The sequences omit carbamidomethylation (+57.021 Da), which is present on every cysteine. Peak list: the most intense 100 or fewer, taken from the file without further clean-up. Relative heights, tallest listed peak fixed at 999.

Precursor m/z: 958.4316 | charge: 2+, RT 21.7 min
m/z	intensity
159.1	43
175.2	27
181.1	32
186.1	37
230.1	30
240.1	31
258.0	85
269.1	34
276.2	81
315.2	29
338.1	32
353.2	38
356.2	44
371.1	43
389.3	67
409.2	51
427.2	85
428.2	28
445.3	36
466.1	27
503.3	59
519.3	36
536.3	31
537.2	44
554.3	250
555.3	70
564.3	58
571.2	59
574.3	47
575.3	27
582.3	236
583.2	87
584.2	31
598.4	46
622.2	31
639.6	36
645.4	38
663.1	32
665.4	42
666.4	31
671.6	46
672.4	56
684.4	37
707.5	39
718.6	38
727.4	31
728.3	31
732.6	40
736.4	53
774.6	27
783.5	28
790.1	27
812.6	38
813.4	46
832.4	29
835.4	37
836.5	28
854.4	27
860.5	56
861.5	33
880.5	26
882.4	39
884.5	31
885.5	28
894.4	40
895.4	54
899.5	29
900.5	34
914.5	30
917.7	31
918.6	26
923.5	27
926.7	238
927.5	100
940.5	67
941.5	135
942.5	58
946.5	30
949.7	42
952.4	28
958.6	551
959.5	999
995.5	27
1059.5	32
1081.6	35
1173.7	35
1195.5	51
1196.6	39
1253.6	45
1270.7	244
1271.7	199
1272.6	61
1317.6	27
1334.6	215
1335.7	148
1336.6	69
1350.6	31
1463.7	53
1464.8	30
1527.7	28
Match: SAAGSAHPGTDENM[Oxidation]ANIEK
Match confidence: almost certain
Modified residues: oxidation on M14; Mass error: +5.7 ppm; Bonds covered: 11 of 18; Protein match: Fe2OG dioxygenase domain-containing protein (Tb11.01.2740, Q383I2); Taxon: Trypanosoma brucei; Observed mass: 1914.849 Da
Annotation: 159.1 = b2 | 230.1 = b3 | 269.1 = b4-H2O | 276.2 = y2 | 356.2 = b5-H2O | 389.3 = y3 | 427.2 = b6-H2O | 428.2 = b6-H2O M+1 | 445.3 = b6 | 503.3 = y4 | 554.3 = a7 | 564.3 = b7-H2O | 574.3 = y5 | 582.3 = b7 | 583.2 = b7 M+1 | 835.4 = y7 | 946.5 = y8-H2O | 949.7 = precursor-H2O 2+ | 952.4 = b11 | 1081.6 = b12 | 1195.5 = b13 | 1196.6 = b13 M+1 | 1317.6 = y12-NH3 | 1334.6 = y12 | 1335.7 = y12 M+1 | 1527.7 = b16

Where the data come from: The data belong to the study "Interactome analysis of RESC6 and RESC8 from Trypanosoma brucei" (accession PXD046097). The material is from Trypanosoma brucei. Biotin labelling (100 µM, 20 min), mitochondrial isolation, streptavidin bead pulldown, SDS-aided on-bead precipitation and trypsin digestion; nano-LC on a 65 cm CSH C18 column, Orbitrap Fusion Lumos, DDA with HCD and ion trap MS2. Sample conditions: strain: procyclic form 29-13; material: mitochondrial extract; extract: streptavidin pulldown of biotinylated proteins; genotype: RESC8-TurboID, RESC14 RNAi. The peptides come from proteins digested with trypsin. Spectra were acquired by HCD fragmentation; the instrument was Orbitrap Fusion Lumos. Expect fragment mass errors of up to 0.5 m/z.